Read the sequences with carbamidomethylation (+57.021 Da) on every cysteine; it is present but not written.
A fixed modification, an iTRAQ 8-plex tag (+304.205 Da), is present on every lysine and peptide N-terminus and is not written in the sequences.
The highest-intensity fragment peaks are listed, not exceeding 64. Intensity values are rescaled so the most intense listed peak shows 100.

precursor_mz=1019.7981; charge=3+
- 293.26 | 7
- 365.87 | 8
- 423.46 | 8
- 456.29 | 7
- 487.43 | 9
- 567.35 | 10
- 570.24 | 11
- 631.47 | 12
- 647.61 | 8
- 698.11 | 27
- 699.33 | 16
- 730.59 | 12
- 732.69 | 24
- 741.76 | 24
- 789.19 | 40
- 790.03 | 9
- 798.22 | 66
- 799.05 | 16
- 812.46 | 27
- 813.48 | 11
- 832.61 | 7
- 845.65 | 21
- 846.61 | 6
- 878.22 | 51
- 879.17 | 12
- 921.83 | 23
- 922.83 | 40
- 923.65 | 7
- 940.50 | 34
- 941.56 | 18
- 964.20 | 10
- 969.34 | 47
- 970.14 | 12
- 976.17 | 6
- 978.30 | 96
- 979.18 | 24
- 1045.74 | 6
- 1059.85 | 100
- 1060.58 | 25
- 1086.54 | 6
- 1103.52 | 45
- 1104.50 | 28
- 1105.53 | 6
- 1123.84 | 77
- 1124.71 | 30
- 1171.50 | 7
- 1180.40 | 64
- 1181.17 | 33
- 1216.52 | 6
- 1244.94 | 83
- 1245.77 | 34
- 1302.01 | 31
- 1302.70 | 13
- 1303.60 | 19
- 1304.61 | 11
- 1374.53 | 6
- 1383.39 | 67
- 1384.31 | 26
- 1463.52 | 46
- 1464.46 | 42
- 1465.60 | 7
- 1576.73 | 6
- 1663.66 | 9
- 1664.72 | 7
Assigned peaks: b15++ at 1059.85, b14++ at 978.30, b18++ at 1244.94, b16++ at 1123.84, b20++ at 1383.39, b11++ at 798.22, b17++ at 1180.40, b12++ at 878.22, b14-H2O++ at 969.34, b21++ or y11 at 1463.52, y8 at 1103.52, y7 at 940.50, b19++ at 1302.01, y8 M+1 at 1104.50, b9++ at 698.11, y6 at 812.46, b10++ at 741.76, b13++ at 921.83, b5 at 845.65, y10 at 1303.60, y7 M+1 at 941.56, b3 at 631.47, b4 at 730.59, y4 at 570.24, y6 M+1 at 813.48, y10 M+1 at 1304.61, b7++ at 567.35, b6++ at 487.43, y13 at 1663.66, b8++ at 647.61, b4++ at 365.87, b5++ at 423.46, y13 M+1 at 1664.72, y2 at 293.26, y3 at 456.29, y9 at 1216.52, b5 M+1 at 846.61, y8-NH3 at 1086.54, y12 at 1576.73
Candidate sequences: {"RGIVDQCCTSICSLYQLENYCN": "99%"}
PTMs: only the fixed ones; Elemental formula: C119[13C]7H201N36[15N]O43S4; Calculated mass: 3056.3767 Da; Share of listed intensity explained: 71%; Bond coverage: 18 of 21; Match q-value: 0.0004; Precursor neutral mass: 3056.372 Da; Residues the ladder does not order: R1-I3, C21-N22

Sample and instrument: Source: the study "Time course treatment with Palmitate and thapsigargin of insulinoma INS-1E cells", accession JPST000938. Material from Rattus rattus was analysed. The sample: material: INS-1E insulinoma cells; strain: INS-1E. Enzyme used for proteolysis: trypsin. Instrument and fragmentation method: LTQ Orbitrap Velos, CID. Fragments were measured at unit resolution, so match them within 0.5 m/z.